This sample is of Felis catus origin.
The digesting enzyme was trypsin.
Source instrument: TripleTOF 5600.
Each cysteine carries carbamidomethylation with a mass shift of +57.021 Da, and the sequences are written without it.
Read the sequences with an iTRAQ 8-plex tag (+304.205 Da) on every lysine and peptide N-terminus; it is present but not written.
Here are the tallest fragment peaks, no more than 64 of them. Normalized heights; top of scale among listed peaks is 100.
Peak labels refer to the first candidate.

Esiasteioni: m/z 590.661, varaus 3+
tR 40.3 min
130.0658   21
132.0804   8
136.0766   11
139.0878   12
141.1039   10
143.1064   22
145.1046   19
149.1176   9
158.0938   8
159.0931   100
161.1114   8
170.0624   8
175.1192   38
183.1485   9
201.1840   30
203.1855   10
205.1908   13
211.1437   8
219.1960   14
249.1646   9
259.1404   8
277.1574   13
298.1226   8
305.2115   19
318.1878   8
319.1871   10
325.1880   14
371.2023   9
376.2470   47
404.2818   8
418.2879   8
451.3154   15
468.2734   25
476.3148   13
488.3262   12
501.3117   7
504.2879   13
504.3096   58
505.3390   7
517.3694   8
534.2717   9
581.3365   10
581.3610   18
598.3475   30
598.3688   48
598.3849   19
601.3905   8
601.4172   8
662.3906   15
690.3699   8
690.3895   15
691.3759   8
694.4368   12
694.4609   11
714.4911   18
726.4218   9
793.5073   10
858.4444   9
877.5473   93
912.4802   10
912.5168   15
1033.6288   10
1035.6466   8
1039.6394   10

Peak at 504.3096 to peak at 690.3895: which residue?
The gap comes to 186.0799. The residue that fits is tryptophan (W), residue mass 186.0793.

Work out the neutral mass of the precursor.
Evaluating 3 × (m/z − 1.00728) gives 1768.961 Da.

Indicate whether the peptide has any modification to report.
No modification to report.

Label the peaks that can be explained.
158.0938 is y1-NH3+ | 159.0931 is imm(W) | 175.1192 is y1+ | 305.2115 is intact tag | 325.1880 is int PLN | 371.2023 is y3-NH3+ | 376.2470 is b1+ | 476.3148 is a2+ | 501.3117 is y4+ | 504.3096 is b2+ | 581.3365 is y5-NH3+ | 598.3688 is y5+ | 662.3906 is a3+ | 690.3895 is b3+ | 726.4218 is y6+ | 912.5168 is y7+

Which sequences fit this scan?
* AQWPAWQPLNVR: confident

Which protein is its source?
Spondin-1 (SPON1, A0ABI7XIF1), residues 287 to 298.

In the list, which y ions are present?
y1, y4, y5, y6 and y7.

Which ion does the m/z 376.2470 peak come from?
m/z 376.2470 = b1+; the first residue (A), charge 1+.